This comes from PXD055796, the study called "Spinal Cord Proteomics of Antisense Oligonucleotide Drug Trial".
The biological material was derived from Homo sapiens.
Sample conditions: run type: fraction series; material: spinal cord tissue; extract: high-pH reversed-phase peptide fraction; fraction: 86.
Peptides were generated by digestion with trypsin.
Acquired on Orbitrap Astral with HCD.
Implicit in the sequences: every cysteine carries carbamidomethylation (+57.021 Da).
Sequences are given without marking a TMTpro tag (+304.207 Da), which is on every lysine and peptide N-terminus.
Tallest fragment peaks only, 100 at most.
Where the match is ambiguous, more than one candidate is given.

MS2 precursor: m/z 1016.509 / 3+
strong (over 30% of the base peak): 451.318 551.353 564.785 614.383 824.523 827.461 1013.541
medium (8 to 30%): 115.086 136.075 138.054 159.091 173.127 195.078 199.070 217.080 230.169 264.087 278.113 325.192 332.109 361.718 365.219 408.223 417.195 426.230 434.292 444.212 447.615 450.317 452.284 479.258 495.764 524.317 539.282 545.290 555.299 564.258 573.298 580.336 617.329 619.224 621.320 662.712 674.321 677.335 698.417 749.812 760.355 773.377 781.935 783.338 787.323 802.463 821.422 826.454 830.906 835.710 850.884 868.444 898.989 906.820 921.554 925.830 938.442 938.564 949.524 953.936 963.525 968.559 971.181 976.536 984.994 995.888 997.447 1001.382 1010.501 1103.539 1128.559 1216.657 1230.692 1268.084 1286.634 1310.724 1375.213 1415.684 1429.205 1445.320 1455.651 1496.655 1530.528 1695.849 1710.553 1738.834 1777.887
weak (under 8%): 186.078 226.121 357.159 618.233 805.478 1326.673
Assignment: FVFEWDASEDTSIDYNPLYK (confidence 99%)
Modified residues: only the fixed ones | Elemental formula: C130[13C]14H205N25[15N]4O43 | Calculated mass: 3046.5097 Da | Bond coverage: 13 of 19 | Protein's organism: Homo sapiens | Neutral mass: 3046.505 Da | Residues the ladder does not order: A7-S8, D10-I13, D14-Y15, P17-L18
Identified fragments:
  136.075 Imm-Y
  159.091 Imm-W
  332.109 int. SED
  417.195 int. DTSI
  434.292 y1-NH3
  451.318 y1
  452.284 b1
  551.353 b2
  614.383 y2
  698.417 b3
  824.523 y4
  827.461 b4
  938.564 y5
  1010.501 parent-H2O³⁺
  1013.541 b5
  1128.559 b6
  1216.657 y7
  1286.634 b8
  1415.684 b9